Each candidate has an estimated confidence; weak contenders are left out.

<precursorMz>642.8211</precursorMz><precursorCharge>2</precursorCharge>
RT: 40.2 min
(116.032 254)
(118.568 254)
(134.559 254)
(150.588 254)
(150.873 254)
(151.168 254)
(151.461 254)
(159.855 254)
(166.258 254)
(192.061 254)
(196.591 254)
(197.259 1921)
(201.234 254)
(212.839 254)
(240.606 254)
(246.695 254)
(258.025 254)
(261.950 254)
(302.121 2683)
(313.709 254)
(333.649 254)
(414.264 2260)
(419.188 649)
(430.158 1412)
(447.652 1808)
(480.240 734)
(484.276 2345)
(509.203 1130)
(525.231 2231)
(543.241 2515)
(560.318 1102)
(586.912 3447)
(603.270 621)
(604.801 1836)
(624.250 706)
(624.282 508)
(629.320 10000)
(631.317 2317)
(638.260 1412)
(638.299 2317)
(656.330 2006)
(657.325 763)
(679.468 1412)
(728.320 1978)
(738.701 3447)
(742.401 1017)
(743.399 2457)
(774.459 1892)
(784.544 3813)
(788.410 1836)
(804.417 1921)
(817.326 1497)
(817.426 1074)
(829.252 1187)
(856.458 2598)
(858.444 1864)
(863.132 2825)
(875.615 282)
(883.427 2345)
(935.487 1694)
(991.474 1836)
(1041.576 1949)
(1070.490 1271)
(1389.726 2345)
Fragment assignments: 419.188 y3+, 525.231 b5-H2O+, 543.241 b5+, 629.320 y5+, 656.330 b6+, 742.401 y6+, 856.458 y7+
Putative IDs:
  ELGENLPIEDR [90%]
Modified residues: none
Elemental formula: C54H89N15O21
Theoretical neutral mass: 1283.6357 Da
Share of listed intensity explained: 22%
Cleavages seen: 4 of 10
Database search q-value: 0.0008
Organism: Homo sapiens

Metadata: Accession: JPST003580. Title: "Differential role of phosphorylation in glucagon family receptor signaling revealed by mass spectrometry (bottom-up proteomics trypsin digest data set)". organism=Homo sapiens. FreeStyle 293-F lysates; anti-FLAG (or streptavidin) enrichment on AssayMap Bravo; reduction, alkylation, trypsin/Lys-C digest; nanoElute C18 80 min gradient on timsTOF Pro, DDA-PASEF and DIA-PASEF; Mascot search and Skyline quantification. Proteins were proteolysed with trypsin.